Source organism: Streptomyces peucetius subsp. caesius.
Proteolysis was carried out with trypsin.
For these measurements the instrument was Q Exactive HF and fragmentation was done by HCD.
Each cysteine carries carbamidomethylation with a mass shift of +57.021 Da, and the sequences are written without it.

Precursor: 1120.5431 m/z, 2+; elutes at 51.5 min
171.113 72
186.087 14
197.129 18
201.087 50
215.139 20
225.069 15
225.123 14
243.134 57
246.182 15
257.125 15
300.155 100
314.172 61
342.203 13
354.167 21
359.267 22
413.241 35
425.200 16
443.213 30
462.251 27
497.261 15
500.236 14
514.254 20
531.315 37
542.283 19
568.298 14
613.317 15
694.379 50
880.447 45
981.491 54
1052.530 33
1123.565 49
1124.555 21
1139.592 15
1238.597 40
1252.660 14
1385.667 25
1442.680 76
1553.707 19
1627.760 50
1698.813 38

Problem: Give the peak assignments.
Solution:
mz,ion
246.182,y2 +VK
359.267,y3 +L
531.315,y5 +GD
694.379,y6 +Y
880.447,y8 +GE
981.491,y9 +T
1052.530,y10 +A
1123.565,y11 +A
1238.597,y12 +N[Deamidated]
1385.667,y13 +F
1442.680,y14 +G
1627.760,y16 +GQ
1698.813,y17 +A
171.113,b2 +VA
300.155,b3 +E
413.241,b4 +L
542.283,b5 +E
613.317,b6 +A
1553.707,y15-17
186.087,internal GQ
201.087,internal AE
215.139,internal EL-28
225.123,internal EL-18
243.134,internal EL
257.125,internal AGQ
314.172,internal AEL
443.213,internal AELE

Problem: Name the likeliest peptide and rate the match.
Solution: VAELEAGQGFN[Deamidated]AATGEYGDLVK
Certainty: confident, 98%